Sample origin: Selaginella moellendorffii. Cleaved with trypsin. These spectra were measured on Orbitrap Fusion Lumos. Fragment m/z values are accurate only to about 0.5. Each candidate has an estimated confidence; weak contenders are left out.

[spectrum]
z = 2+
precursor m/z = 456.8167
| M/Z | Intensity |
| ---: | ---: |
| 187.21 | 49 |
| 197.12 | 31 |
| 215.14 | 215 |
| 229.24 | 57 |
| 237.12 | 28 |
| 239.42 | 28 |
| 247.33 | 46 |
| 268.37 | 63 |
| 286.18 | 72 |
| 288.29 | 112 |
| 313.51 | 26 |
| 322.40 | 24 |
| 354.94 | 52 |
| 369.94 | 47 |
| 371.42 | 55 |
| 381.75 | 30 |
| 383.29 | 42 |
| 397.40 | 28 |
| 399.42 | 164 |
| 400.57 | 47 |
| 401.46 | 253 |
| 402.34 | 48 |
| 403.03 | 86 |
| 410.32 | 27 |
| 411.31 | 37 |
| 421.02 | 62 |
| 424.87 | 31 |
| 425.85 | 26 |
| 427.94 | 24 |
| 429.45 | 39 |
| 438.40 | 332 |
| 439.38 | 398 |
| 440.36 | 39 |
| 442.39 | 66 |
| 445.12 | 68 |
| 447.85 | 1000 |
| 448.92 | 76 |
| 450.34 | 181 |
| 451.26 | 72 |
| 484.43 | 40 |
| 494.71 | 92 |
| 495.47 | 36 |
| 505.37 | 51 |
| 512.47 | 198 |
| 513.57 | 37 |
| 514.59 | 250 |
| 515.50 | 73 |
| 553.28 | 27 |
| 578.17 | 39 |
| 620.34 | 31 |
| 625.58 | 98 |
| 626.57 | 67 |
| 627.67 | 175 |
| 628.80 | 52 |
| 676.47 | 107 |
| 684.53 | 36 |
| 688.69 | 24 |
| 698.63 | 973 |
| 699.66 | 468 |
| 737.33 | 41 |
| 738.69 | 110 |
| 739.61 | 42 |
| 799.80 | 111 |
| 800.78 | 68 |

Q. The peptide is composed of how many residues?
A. 8 residues long.

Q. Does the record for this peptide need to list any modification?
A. None.

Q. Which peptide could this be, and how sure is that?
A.
1) ITALLLLR, probability 99%

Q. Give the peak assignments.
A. 187.21 is a2; 215.14 is b2; 268.37 is b3-H2O; 288.29 is y2; 371.42 is a4; 399.42 is b4; 401.46 is y3; 402.34 is y3 isotope; 447.85 is prec-H2O++; 512.47 is b5; 513.57 is b5 isotope; 514.59 is y4; 515.50 is y4 isotope; 625.58 is b6; 627.67 is y5; 628.80 is y5 isotope; 698.63 is y6; 699.66 is y6 isotope; 738.69 is b7; 739.61 is b7 isotope; 799.80 is y7; 800.78 is y7 isotope

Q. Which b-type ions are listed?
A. b2, b4, b5, b6 and b7.

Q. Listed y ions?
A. y2, y3, y4, y5, y6 and y7.

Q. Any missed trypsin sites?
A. It has none.